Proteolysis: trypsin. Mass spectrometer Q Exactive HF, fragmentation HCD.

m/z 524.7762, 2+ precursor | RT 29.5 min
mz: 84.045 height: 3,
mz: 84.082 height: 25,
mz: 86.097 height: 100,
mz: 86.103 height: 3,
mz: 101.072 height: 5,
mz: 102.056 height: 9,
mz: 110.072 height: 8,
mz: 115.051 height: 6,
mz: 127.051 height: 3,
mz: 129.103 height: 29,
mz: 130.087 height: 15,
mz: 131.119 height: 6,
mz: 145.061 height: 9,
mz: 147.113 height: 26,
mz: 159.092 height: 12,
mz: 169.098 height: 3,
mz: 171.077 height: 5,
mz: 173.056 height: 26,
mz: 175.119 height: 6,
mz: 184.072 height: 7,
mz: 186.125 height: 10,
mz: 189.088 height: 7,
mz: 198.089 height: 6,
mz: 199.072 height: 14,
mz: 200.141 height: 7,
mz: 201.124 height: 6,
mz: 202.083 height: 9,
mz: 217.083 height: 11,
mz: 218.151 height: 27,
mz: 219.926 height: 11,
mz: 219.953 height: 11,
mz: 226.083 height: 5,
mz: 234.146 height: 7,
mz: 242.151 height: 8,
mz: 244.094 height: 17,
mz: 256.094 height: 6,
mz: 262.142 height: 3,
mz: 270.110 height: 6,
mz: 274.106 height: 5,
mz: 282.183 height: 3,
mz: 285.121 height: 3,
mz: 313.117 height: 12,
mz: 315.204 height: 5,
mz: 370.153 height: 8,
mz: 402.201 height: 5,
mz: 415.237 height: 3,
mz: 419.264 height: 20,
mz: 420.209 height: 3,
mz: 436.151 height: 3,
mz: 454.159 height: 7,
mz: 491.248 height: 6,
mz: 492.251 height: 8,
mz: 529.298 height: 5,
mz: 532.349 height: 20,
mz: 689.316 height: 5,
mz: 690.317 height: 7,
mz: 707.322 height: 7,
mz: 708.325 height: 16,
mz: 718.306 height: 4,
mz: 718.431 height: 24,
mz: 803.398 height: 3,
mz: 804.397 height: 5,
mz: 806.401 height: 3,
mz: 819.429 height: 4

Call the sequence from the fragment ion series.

Precursor m/z = 524.7762, charge = 2+, neutral mass = 1047.538 Da.

y-ion series, C-terminus onward, starting at 19.018 (water plus a proton):
y1 147.113: +128.095 = K
y2 234.146: +87.033 = S
y3 419.264: +185.118 = K(+57.02)
y4 532.349: +113.085 = L/I
y5 718.431: +186.082 = W
From the last y ion to the whole peptide (MH+): 330.11 = unidentified residues

The b-ion series, read from the N-terminus, with a start of 1.007 (one proton):
b? 115.051: +114.044 = perhaps N, or G + G
b? 202.083: +87.032 = S

The complement of y 718.431 lies 129.04 from b 202.083: E

Partial sequence: [114.044]SEWLK(cam)SK. Each L may be isoleucine.

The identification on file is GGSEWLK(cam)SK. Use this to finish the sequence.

The gap of 114.044 is GG, calculated 114.043.
Calculated mass 1047.535 Da; observed 1047.538 Da.

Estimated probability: 90%
Peak identities:
L/I immonium: 86.097
y1-H2O: 129.103
y1: 147.113
K-NH3 immonium: 84.082
y5: 718.431
y4: 532.349
y3: 419.264
y1-NH3: 130.087
W immonium: 159.092
b4-H2O: 313.117
b3: 202.083
E immonium: 102.056
y2: 234.146
b3-H2O: 184.072
GSE-H2O internal: 256.094
b2: 115.051
GSE internal: 274.106
E-H2O immonium: 84.045
y6-H2O 2+: 415.237